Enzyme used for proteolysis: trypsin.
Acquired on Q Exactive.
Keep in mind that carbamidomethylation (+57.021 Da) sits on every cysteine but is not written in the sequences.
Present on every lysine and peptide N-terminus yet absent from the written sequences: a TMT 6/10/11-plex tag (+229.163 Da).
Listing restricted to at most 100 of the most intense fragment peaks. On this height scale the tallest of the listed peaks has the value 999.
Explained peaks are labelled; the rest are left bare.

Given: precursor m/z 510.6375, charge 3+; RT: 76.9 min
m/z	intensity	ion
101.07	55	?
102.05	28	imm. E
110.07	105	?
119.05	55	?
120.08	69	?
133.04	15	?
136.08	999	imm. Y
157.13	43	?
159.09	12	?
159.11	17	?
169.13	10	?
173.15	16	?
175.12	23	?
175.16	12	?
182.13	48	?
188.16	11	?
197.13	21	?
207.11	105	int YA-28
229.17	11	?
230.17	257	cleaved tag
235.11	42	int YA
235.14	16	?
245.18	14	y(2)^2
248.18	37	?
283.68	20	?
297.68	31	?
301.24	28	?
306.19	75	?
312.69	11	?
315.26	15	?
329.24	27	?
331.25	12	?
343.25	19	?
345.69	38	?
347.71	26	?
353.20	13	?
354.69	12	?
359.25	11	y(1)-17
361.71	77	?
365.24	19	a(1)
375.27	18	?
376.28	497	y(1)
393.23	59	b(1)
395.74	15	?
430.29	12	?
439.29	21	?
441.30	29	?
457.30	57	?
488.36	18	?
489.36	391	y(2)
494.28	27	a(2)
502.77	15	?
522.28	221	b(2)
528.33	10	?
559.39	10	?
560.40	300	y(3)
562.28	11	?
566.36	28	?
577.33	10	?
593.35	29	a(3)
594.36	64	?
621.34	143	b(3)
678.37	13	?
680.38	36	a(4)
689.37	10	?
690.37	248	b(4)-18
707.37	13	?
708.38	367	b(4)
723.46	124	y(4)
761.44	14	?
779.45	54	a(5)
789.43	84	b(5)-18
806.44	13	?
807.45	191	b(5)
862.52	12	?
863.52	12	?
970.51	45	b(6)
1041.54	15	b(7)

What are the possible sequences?
YEVSVYALK - 99%

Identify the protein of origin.
Fibronectin (FN1, Q28275), residues 1737 to 1745; it is shared, with other genes numbering 2.

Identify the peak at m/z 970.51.
You are looking at b(6) at m/z 970.51, which corresponds to the first 6 residues (YEVSVY), charge 1+.

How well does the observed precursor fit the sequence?
With a calculated m/z of 510.6375, the error comes to 0.0 ppm.

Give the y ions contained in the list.
y1, y2, y3 and y4.